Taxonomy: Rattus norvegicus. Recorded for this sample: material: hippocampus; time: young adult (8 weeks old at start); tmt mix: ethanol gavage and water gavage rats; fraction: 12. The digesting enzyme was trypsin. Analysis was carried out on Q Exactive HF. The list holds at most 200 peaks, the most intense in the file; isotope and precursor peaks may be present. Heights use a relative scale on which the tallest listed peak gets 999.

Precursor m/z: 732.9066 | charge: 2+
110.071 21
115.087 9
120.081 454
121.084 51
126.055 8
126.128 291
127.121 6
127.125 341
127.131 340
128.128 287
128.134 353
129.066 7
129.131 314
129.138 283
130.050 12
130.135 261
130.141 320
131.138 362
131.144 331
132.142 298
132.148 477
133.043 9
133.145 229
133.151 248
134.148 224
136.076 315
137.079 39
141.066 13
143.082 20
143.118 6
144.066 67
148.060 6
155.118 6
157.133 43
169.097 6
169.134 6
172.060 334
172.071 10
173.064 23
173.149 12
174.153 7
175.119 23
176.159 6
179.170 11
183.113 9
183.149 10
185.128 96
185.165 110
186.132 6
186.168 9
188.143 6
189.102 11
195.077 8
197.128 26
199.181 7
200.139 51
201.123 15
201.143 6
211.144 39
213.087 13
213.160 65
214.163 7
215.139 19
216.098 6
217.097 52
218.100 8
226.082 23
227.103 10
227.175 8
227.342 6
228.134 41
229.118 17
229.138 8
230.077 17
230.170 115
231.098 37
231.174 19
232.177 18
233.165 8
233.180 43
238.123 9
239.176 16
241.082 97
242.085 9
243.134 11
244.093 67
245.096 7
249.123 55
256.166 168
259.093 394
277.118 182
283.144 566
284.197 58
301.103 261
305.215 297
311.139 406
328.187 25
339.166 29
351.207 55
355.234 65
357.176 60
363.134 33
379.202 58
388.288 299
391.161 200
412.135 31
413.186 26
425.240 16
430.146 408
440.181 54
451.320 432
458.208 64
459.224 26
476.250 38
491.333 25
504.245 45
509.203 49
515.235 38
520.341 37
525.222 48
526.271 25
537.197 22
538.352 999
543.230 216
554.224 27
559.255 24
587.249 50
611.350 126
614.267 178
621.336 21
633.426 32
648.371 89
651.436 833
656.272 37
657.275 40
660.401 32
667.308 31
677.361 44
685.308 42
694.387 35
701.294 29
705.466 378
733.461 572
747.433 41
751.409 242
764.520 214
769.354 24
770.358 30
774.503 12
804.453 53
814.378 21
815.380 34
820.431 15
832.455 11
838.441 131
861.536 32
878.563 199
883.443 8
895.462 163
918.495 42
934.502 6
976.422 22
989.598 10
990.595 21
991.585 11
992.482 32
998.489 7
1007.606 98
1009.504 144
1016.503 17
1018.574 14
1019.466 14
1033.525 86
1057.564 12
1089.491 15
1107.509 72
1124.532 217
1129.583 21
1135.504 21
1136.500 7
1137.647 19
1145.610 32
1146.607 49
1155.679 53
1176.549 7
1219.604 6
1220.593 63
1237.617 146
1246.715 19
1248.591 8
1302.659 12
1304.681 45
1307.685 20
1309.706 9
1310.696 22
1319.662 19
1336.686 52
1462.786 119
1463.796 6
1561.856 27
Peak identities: 120.081 = immonium F; 121.084 = immonium F isotope; 126.128 = reporter; 127.121 = reporter; 127.125 = reporter; 127.131 = reporter; 128.128 = reporter; 128.134 = reporter; 129.131 = reporter; 129.138 = reporter; 130.135 = reporter; 130.141 = reporter; 131.138 = reporter; 131.144 = reporter; 132.142 = reporter; 132.148 = reporter; 133.145 = reporter; 133.151 = reporter; 134.148 = reporter; 136.076 = immonium Y; 137.079 = immonium Y isotope; 283.144 = a2; 305.215 = intact tag; 311.139 = b2; 339.166 = int(ENL-H2O); 357.176 = int(ENL); 391.161 = int(FEN); 440.181 = int(YFE); 451.320 = y1; 458.208 = b3; 504.245 = int(FENL); 520.341 = y2-H2O; 538.352 = y2; 554.224 = int(YFEN); 559.255 = a4; 587.249 = b4; 633.426 = y3-H2O; 651.436 = y3; 701.294 = b5; 764.520 = y4; 814.378 = b6; 861.536 = y5-NH3; 878.563 = y5; 989.598 = y6-H2O; 1007.606 = y6; 1137.647 = y7-NH3
Call: FYFENLLSK[+304.2071]
Match probability: 99%
Mods: a TMTpro tag on K9; Molecular formula: C65[13C]7H106N12[15N]2O18; Cleavages seen: 7 of 8; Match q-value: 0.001; Observed mass: 1463.799 Da; Residues the ladder does not order: F1-Y2